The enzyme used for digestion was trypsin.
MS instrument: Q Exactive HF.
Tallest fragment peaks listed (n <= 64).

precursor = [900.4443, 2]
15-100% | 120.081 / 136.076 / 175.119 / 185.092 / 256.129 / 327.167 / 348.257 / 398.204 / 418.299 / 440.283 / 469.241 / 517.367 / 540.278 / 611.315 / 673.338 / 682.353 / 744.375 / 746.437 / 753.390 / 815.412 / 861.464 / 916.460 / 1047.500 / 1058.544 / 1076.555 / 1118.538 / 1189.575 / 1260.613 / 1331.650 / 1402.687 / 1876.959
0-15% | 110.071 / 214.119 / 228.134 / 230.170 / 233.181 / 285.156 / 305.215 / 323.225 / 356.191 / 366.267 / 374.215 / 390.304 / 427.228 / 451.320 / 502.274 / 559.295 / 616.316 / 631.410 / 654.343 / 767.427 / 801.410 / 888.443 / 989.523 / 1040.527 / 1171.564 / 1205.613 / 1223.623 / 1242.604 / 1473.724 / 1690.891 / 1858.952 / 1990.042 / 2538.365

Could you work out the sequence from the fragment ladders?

Precursor neutral mass is 1798.874 Da (m/z 900.4443, charge state 2+).

y series, C-terminal residue first, counted from water plus a proton (19.018):
y1 175.119: +156.101 = R
y? 374.215: +199.096 = a gap that fits A + Q (order open)
y? 502.274: +128.059 = a gap that fits Q, or A + G (order open)
y? 559.295: +57.021 = G
y? 616.316: +57.021 = G
y? 673.338: +57.022 = G
y? 744.375: +71.037 = A
y? 815.412: +71.037 = A
y? 916.460: +101.048 = T
y? 1047.500: +131.040 = M
y? 1118.538: +71.038 = A
y? 1189.575: +71.037 = A
y? 1260.613: +71.038 = A
y? 1331.650: +71.037 = A
y? 1402.687: +71.037 = A
y? 1473.724: +71.037 = A
Interval from the last y ion to the full peptide (MH+): 326.16 = a gap of unknown composition

b series (read from the N-terminus; start 1.007, a proton):
b2 185.092: +184.085 = a gap that fits P + S (order open)
b3 256.129: +71.037 = A
b4 327.167: +71.038 = A
b5 398.204: +71.037 = A
b6 469.241: +71.037 = A
b7 540.278: +71.037 = A
b8 611.315: +71.037 = A
b9 682.353: +71.038 = A
b10 753.390: +71.037 = A

What the steps support is [gap 184.085]AAAAAAAAMTAAGGG[gap 128.059][gap 199.096]R; they leave the rest open.

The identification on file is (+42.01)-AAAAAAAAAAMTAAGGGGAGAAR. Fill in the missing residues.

The gap of 184.085 is (+42.01)-AA, calculated 184.085.
The gap of 128.059 is GA, calculated 128.059.
The gap of 199.096 is GAA, calculated 199.096.
Peptide mass: 1798.874 Da (calculated).

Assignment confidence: very strong
Fragment annotation: 175.119 = y1 | 185.092 = b2 | 214.119 = internal AAA | 228.134 = a3 | 256.129 = b3 | 285.156 = internal AAAA | 327.167 = b4 | 374.215 = y4 | 398.204 = b5 | 469.241 = b6 | 502.274 = y6 | 540.278 = b7 | 559.295 = y7 | 611.315 = b8 | 616.316 = y8 | 673.338 = y9 | 682.353 = b9 | 744.375 = y10 | 753.390 = b10 | 815.412 = y11 | 916.460 = y12 | 1047.500 = y13 | 1118.538 = y14 | 1171.564 = y15-H2O | 1189.575 = y15 | 1242.604 = y16-H2O | 1260.613 = y16 | 1331.650 = y17 | 1402.687 = y18 | 1473.724 = y19